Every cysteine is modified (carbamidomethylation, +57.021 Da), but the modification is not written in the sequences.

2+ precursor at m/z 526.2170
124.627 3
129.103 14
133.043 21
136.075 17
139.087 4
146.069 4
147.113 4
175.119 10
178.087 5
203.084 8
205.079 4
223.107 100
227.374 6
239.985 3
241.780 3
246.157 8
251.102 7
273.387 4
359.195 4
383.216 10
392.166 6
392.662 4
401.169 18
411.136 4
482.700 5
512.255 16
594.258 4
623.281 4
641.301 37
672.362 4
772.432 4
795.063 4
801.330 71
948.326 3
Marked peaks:
mz,ion
175.119,y(1)
246.157,y(2)
383.216,y(3)
512.255,y(4)
641.301,y(5)
801.330,y(6)
401.169,y(6)^2
482.700,y(7)^2
251.102,b(2)
411.136,b(3)
623.281,y(5)-H2O
392.166,y(6)-H2O^2
223.107,a(2)
133.043,Imm-C(cam)
136.075,Imm-Y
Candidate sequences:
1) SYCEEHAR [99%]
Precursor error: +0.5 ppm
Explained intensity: 79%
Bond coverage: 7 of 7
Source protein: Guanine nucleotide-binding protein G(I)/G(S)/G(O) subunit gamma-12 (GNG12, Q9UBI6)
Species: Homo sapiens
Precursor neutral mass: 1050.419 Da
Specificity: one end was not made by the enzyme

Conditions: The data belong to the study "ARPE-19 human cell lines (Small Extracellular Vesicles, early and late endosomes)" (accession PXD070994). Organism(s): Homo sapiens. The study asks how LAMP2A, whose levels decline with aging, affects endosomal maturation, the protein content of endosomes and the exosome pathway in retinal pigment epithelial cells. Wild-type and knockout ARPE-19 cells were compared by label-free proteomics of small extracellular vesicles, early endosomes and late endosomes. Recorded for this sample: strain: ARPE-19; material: late endosomes; genotype: wild type. Protease: trypsin. Instrument = Q Exactive HF.